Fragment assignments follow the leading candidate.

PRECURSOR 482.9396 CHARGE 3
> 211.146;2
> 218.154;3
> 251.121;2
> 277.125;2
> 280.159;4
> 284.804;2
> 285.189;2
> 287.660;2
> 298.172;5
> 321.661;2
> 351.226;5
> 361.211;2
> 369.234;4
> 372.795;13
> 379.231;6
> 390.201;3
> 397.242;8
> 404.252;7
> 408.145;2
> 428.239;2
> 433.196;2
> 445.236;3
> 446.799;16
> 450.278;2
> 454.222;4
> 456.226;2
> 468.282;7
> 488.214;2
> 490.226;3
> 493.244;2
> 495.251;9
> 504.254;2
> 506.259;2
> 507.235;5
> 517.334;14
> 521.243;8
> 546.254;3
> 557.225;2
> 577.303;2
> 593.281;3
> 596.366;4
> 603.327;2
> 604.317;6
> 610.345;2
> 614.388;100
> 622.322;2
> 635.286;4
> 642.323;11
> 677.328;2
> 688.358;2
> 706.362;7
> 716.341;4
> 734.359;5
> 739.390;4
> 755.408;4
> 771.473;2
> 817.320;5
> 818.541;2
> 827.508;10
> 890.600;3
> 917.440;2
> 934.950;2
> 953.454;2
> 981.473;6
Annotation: 218.154 = y2+ +AK; 404.252 = y4+ +SV; 517.334 = y5+ +L; 614.388 = y6+ +P; 827.508 = y9+ +GGV; 521.243 = b4+; 677.328 = b6+ +VG; 734.359 = b7+ +G; 596.366 = y6-H2O+; 716.341 = b7-H2O+; 706.362 = a7+; 211.146 = int PL; 468.282 = int PLSVA
Proposed sequence: IMFEVGGVPLSVAK
P(correct): 99%
Mods: none
Formula: C67H111N15O18S
Calculated mass: 1445.7952 Da
Mass error: +1.2 ppm
Share of listed intensity explained: 47%
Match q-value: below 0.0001
Source protein: Large ribosomal subunit protein uL16 (rplP, A5FMZ3)
Residues: 104-117
Protein's organism: Flavobacterium johnsoniae
Measured neutral mass: 1445.797 Da

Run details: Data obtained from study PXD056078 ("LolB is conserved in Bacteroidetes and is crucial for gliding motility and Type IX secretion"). The sample analysed here came from Flavobacterium johnsoniae. The proteins were cleaved with trypsin. The instrument in this experiment was timsTOF Pro.